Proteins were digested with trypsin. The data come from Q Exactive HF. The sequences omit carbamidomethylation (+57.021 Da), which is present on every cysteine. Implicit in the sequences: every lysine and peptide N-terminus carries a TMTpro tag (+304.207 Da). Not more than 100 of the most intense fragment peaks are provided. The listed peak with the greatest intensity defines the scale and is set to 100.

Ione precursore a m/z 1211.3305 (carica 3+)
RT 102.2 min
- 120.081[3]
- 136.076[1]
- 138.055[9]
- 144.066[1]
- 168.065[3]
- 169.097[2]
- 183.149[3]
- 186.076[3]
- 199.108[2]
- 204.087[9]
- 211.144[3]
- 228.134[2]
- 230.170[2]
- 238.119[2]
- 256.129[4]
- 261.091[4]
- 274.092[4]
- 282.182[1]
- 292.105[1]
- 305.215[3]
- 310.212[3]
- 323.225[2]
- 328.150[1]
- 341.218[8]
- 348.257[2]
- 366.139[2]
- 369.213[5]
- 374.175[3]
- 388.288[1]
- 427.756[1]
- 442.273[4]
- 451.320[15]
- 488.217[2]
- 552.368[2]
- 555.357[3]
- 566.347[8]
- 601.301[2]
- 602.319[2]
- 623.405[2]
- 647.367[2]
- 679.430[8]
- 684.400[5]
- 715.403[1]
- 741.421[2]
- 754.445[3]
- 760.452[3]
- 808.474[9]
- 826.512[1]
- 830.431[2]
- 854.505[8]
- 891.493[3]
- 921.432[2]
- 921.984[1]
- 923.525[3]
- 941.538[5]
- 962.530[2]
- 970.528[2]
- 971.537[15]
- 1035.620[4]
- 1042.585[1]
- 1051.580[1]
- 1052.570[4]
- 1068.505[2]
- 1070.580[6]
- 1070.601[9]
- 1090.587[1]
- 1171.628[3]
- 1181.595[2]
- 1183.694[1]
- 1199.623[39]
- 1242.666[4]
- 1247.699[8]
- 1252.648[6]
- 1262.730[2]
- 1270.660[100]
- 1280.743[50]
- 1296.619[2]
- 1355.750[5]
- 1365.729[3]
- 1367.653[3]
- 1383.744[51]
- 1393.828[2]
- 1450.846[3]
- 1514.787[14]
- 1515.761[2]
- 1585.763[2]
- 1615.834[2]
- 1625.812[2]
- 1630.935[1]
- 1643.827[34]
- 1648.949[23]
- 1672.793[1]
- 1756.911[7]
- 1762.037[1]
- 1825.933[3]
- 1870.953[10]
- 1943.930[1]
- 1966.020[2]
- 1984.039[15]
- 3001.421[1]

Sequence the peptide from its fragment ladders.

Taking the precursor at m/z 1211.3305 with its charge of 3+, we get a neutral mass of 3630.970 Da.

y ions in order from the C-terminus, measured from water plus a proton (19.018):
y1 451.320: +432.302 = K(+304.21)
y2 566.347: +115.027 = D
y3 679.430: +113.083 = L/I
y4 808.474: +129.044 = E
y5 971.537: +163.063 = Y
y6 1070.601: +99.064 = V
y7 1183.694: +113.093 = L/I
y8 1280.743: +97.049 = P
y9 1393.828: +113.085 = L/I
y10 1450.846: +57.018 = G
y12 1648.949: +198.103 = a gap that could be P + T
y13 1762.037: +113.088 = L/I
From the last y ion to the whole peptide (MH+): 1869.94 = a stretch of undetermined residues

Beginning at a proton (1.007), read the b ions from the N-terminus:
b1 442.273: +441.266 = H with the terminal +304.21
b2 555.357: +113.084 = L/I
b3 684.400: +129.043 = E
b4 741.421: +57.021 = G
b5 854.505: +113.084 = L/I
b6 941.538: +87.033 = S
b7 1070.580: +129.042 = E
b8 1199.623: +129.043 = E
b9 1270.660: +71.037 = A
b10 1383.744: +113.084 = L/I
b11 1514.787: +131.043 = M
b12 1643.827: +129.040 = E
b13 1756.911: +113.084 = L/I
b14 1870.953: +114.042 = N
b15 1984.039: +113.086 = L/I

Together the steps give HLEGLSEEALMELNL(198.103 Da)GLPLVYELDK, with each open stretch written as its mass. Each L may be isoleucine.

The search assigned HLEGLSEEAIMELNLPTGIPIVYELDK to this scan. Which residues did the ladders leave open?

The gap of 198.103 is PT, calculated 198.100.
Peptide mass: 3630.972 Da (calculated).

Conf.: 0.99
Labelled peaks:
136.08  imm. Y
183.15  int LP-CO
199.11  int PT
211.14  int LP
228.13  int LN
238.12  int PTG-H2O
256.13  int PTG
261.09  int ME
305.22  whole tag
310.21  int PIV
341.22  int LNL
369.21  int LPTG
374.18  int IME
427.76  b5++
442.27  b1+
451.32  y1+
488.22  int MELN
555.36  b2+
566.35  y2+
602.32  int PIVYE
679.43  y3+
684.40  b3+
715.40  int PIVYEL
741.42  b4+
808.47  y4+
826.51  a5+
854.51  b5+
923.53  b6-H2O+
941.54  b6+
971.54  y5+
1042.59  a7+
1052.57  b7-H2O+
1070.58  b7+
1070.60  y6+
1171.63  a8+
1183.69  y7+
1199.62  b8+
1242.67  a9+
1252.65  b9-H2O+
1262.73  y8-H2O+
1270.66  b9+
1280.74  y8+
1355.75  a10+
1365.73  b10-H2O+
1383.74  b10+
1393.83  y9+
1450.85  y10+
1514.79  b11+
1615.83  a12+
1625.81  b12-H2O+
1630.94  y12-H2O+
1643.83  b12+
1648.95  y12+
1756.91  b13+
1762.04  y13+
1870.95  b14+
1966.02  b15-H2O+
1984.04  b15+